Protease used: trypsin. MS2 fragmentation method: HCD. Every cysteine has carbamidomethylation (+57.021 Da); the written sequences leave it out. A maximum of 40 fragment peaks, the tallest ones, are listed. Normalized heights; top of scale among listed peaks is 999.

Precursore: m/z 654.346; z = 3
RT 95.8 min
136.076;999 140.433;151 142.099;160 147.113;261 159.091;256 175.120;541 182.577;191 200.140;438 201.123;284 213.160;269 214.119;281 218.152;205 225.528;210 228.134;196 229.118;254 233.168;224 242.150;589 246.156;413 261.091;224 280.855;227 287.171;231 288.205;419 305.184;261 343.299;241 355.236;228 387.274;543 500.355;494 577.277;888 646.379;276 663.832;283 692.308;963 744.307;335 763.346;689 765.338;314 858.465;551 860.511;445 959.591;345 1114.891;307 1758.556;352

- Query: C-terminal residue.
  That is arginine (R).

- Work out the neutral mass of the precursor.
  Using (m/z − 1.00728) × 3, the mass is 1960.016 Da.

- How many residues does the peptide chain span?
  Length: 17 residues.

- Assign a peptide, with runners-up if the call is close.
  IQLLDQFLNIADAMEAR (0.99)

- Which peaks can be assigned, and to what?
  175.12,y1
242.15,b2
246.16,y2
355.24,b3
577.28,y5
692.31,y6
763.35,y7
858.47,b7